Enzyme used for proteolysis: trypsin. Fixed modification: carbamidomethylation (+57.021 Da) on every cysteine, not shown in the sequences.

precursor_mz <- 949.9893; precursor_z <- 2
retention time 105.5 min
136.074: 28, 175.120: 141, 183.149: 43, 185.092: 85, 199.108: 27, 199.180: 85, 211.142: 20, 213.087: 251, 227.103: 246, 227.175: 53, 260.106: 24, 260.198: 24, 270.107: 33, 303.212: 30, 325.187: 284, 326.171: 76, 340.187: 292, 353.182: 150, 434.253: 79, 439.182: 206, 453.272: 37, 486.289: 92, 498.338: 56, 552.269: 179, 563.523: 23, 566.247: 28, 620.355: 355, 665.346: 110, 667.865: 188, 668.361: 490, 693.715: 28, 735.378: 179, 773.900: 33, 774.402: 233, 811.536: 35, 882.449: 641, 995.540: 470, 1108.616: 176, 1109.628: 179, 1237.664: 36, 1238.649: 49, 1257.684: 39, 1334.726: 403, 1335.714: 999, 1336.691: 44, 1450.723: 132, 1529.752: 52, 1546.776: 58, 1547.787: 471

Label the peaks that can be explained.
175.120 -> y1 | 303.212 -> y2 | 434.253 -> y3 | 620.355 -> y5 | 735.378 -> y6 | 882.449 -> y7 | 995.540 -> y8 | 1108.616 -> y9 | 1237.664 -> y10 | 1334.726 -> y11 | 667.865 -> y11^2+ | 1546.776 -> y13 | 773.900 -> y13^2+ | 353.182 -> b4 | 1529.752 -> y13-17 | 325.187 -> a4 | 326.171 -> internal LPD | 340.187 -> internal PEL | 439.182 -> internal PDPE | 453.272 -> internal PELI | 552.269 -> internal PDPEL | 665.346 -> internal PDPELI | 1109.628 -> y9 isotope

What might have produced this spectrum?
(pyro)-QGALPDPELIFDSVMKR
Estimated probability: 99%

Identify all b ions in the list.
b4.